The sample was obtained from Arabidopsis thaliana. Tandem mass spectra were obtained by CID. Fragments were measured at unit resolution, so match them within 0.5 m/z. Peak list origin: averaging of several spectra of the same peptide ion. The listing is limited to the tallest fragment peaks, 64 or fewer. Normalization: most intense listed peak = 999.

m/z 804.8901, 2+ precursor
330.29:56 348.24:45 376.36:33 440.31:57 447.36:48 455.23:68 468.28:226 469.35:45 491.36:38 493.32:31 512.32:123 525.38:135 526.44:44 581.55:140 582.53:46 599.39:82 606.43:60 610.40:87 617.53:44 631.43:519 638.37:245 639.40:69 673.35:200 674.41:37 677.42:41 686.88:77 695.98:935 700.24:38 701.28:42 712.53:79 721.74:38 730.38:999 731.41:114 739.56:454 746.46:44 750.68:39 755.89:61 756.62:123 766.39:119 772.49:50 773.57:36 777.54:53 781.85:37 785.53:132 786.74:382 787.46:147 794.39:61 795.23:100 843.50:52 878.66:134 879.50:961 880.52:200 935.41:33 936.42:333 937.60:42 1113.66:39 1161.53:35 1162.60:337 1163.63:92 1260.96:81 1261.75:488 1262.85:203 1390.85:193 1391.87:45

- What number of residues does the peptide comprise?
  12 residues in total.

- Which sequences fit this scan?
  [iTRAQ8plex]-ADDC[Carbamidomethyl]IGPEVESL, 99%

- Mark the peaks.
  348.24  y3+
447.36  y4+
673.35  y6+
730.38  y7+
843.50  y8+
376.36  b1+
491.36  b2+
606.43  b3+
766.39  b4+
879.50  b5+
936.42  b6+
1162.60  b8+
1261.75  b9+
1390.85  b10+
330.29  y3-H2O+
712.53  y7-H2O+
674.41  y6+ M+1
731.41  y7+ M+1
880.52  b5+ M+1
937.60  b6+ M+1
1163.63  b8+ M+1
1262.85  b9+ M+1
1391.87  b10+ M+1